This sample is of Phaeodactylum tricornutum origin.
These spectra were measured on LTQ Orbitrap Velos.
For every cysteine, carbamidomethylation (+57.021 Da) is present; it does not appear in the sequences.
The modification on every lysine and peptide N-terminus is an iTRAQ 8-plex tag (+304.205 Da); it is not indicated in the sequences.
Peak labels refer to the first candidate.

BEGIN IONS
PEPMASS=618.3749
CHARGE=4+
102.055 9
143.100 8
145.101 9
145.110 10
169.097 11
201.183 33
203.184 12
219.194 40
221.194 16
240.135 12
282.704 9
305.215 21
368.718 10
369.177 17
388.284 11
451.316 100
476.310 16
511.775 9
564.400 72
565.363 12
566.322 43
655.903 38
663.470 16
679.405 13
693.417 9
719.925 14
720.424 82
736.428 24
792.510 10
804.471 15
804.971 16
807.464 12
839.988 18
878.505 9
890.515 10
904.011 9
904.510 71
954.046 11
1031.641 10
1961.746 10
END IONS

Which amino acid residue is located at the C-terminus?
Lysine, written K.

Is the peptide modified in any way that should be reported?
No, nothing to report.

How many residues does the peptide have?
16 residues.

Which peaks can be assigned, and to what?
y1 +K at 451.316; y2 +I at 564.400; y2++ at 282.704; y3 +V at 663.470; y4 +E at 792.510; y7 +PAA at 1031.641; b3 +GGF at 566.322; b4 +L at 679.405; b5 +G at 736.428; b6 +A at 807.464; b7 +A at 878.505; b8++ +K at 655.903; b9++ +E at 720.424; b11++ +PA at 804.471; b12++ +A at 839.988; b13++ +E at 904.510; b14++ +V at 954.046; int. PA at 169.097; int. PAA at 240.135; int. EPAA at 369.177; immonium E at 102.055; cleaved tag at 305.215; b11++ 13C at 804.971

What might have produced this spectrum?
GGFLGAAKEPAAEVIK
Estimated confidence: secure

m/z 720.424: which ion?
The m/z 720.424 peak is b9++, meaning the first 9 residues (GGFLGAAKE), charge 2+.